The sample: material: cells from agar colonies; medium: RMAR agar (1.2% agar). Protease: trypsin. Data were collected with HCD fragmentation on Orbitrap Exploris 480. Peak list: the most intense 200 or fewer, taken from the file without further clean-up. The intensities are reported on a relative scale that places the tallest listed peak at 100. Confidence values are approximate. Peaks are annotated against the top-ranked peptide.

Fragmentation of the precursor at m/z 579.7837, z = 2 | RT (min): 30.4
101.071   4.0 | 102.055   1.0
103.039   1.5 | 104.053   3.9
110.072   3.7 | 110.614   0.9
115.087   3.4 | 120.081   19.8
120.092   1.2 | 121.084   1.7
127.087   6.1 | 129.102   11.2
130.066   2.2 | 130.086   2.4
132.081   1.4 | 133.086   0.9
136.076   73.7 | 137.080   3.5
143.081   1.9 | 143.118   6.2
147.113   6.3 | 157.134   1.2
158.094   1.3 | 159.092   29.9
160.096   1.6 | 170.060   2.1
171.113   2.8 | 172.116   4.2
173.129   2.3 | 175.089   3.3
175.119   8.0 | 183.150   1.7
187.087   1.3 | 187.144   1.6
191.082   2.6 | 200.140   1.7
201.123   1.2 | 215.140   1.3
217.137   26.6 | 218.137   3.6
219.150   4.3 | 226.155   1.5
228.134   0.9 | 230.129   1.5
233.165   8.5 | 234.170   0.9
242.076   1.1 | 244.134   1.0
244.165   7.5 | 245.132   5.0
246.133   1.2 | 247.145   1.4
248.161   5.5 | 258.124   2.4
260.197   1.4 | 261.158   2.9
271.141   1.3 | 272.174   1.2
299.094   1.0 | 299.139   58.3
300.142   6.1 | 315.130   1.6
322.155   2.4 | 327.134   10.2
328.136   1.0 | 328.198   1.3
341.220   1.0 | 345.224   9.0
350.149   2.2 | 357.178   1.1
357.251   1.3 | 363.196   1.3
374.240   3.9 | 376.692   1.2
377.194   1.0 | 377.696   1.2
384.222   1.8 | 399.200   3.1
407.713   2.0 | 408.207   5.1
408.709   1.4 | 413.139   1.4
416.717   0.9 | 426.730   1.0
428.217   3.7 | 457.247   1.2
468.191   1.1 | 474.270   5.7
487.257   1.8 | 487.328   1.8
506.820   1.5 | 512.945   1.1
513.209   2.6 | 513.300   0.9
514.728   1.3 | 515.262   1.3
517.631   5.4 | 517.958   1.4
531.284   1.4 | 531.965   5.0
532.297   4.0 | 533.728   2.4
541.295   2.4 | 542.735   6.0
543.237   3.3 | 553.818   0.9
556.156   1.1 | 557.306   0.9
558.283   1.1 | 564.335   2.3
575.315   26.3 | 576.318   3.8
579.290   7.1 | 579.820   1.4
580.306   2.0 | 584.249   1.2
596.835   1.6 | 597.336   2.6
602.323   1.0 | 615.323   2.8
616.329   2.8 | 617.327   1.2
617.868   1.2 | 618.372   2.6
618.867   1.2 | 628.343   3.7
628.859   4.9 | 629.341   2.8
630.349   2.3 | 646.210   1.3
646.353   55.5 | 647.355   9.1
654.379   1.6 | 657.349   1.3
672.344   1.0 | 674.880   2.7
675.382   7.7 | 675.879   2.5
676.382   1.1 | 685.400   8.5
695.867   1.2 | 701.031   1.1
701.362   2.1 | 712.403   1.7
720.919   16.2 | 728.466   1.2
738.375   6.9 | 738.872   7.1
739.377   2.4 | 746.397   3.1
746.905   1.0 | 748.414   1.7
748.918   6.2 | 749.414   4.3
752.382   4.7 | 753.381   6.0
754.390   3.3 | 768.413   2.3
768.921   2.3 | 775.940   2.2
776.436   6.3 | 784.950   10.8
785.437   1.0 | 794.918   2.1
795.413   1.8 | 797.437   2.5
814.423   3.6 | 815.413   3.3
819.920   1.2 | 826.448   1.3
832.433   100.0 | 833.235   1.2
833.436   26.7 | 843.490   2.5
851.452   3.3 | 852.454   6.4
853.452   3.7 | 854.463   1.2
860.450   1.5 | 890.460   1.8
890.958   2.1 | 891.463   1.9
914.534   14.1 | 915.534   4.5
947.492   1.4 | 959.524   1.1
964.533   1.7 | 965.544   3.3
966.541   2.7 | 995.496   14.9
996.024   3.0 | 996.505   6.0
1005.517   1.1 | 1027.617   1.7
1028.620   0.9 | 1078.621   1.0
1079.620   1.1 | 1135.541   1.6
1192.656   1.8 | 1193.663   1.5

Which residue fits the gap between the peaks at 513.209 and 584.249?
Taking the difference yields 71.040, in agreement with alanine (A), residue mass 71.037.

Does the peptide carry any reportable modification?
The answer is no.

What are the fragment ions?
102.055 is E immonium | 136.076 is Y immonium | 137.080 is Y immonium isotope | 143.118 is internal-GL-CO | 158.094 is y(1)-NH3 | 159.092 is W immonium | 160.096 is W immonium isotope | 171.113 is internal-GL | 175.119 is y(1) | 230.129 is internal-WA-CO | 258.124 is internal-WA | 299.139 is a(2) | 300.142 is a(2) isotope | 322.155 is internal-YW-CO | 327.134 is b(2) | 328.136 is b(2) isotope | 328.198 is y(3)-NH3 | 345.224 is y(3) | 350.149 is internal-YW | 407.713 is y(7)-H2O^2 | 408.207 is y(7)-NH3^2 | 408.709 is y(7)-NH3^2 isotope | 416.717 is y(7)^2 | 474.270 is y(4) | 513.209 is b(3) | 557.306 is y(5)-H2O | 558.283 is y(5)-NH3 | 575.315 is y(5) | 576.318 is y(5) isotope | 584.249 is b(4) | 628.343 is y(6)-H2O | 629.341 is y(6)-H2O isotope | 630.349 is y(6)-H2O 2nd isotope | 646.353 is y(6) | 647.355 is y(6) isotope | 814.423 is y(7)-H2O | 815.413 is y(7)-NH3 | 832.433 is y(7) | 833.436 is y(7) isotope | 995.496 is y(8) | 996.505 is y(8) isotope

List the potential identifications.
YYWATEGLR
Conf.: high
Probable co-eluting peptide: AAPFGVNLIVHQTNPR, 3+, precursor 578.65. Ions: 143.081 is b(2) | 272.174 is y(2) | 615.323 is y(5) | 752.382 is y(6) | 851.452 is y(7) | 964.533 is y(8)